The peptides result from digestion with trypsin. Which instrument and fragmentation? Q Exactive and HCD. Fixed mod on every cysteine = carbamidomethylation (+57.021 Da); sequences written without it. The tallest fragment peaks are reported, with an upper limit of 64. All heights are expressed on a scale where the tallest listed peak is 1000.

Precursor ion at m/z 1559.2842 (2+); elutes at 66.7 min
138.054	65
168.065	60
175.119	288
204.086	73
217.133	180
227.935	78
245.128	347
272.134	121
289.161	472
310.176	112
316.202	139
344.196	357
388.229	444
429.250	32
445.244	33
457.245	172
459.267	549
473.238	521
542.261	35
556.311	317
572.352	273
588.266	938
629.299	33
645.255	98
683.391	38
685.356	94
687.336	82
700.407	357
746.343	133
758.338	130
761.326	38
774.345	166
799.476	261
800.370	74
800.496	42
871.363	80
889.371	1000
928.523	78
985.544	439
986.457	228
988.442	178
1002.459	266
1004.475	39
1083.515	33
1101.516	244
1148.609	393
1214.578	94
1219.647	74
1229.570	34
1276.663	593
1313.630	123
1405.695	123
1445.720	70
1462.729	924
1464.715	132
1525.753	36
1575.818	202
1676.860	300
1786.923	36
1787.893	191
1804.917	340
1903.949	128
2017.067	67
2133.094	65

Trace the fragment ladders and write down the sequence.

Precursor (2+) at m/z 1559.2842: neutral mass 3116.554 Da.

Stepping through the y ions from the C-terminus, beginning from water plus a proton (19.018):
y1 175.119: +156.101 = R
y2 289.161: +114.042 = N
y3 388.229: +99.068 = V
y4 459.267: +71.038 = A
y5 572.352: +113.085 = L/I
y6 700.407: +128.055 = Q
y7 799.476: +99.069 = V
y8 928.523: +129.047 = E
y9 985.544: +57.021 = G
y10 1148.609: +163.065 = Y
y11 1219.647: +71.038 = A
y12 1276.663: +57.016 = G
y13 1405.695: +129.032 = E
y14 1462.729: +57.034 = G
y15 1575.818: +113.089 = L/I
y16 1676.860: +101.042 = T
y17 1804.917: +128.057 = Q
y19 2017.067: +212.150 = a gap that fits L/I + V (order open)
MH+ minus the last y ion: 1100.49 = a gap, left open

Here is the b series, read from the N-terminus and starting from a proton (1.007):
b 310.176: +309.169 = a gap, left open
b 457.245: +147.069 = F
b 556.311: +99.066 = V
b 685.356: +129.045 = E
b 800.370: +115.014 = D
b 986.457: +186.087 = W
b 1214.578: +228.121 = a gap that fits D + L/I, or E + V (order open)
b 1313.630: +99.052 = V

Between the cleavages of b 986.457 and y 2017.067, by the precursor mass: 115.04 = D
Between the cleavages of b 1214.578 and y 2017.067, by the precursor mass: 113.08 = L/I

So far the sequence reads [309.169 Da]FVEDWDLVQTLGEGAYGEVQLAVNR, with masses in place of the unread parts. L = Leu or Ile.

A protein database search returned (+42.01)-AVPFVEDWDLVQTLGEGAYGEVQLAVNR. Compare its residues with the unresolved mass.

309.169 = (+42.01)-AVP (calculated 309.169)
Whole peptide: calculated 3116.545 Da, measured 3116.554.

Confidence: 99%
Interpreted peaks:
175.119,y1
217.133,int(PF-28)
245.128,int(PF)
272.134,y2-17
289.161,y2
310.176,b3
344.196,int(VPF)
388.229,y3
429.250,a4
457.245,b4
459.267,y4
473.238,int(PFVE)
556.311,b5
572.352,y5
588.266,int(PFVED)
683.391,y6-17
685.356,b6
700.407,y6
774.345,int(PFVEDW)
799.476,y7
800.370,b7
928.523,y8
985.544,y9
986.457,b8
1148.609,y10
1214.578,b10
1219.647,y11
1276.663,y12
1313.630,b11
1405.695,y13
1445.720,y14-17
1462.729,y14
1575.818,y15
1676.860,y16
1786.923,y17-18
1787.893,y17-17
1804.917,y17
2017.067,y19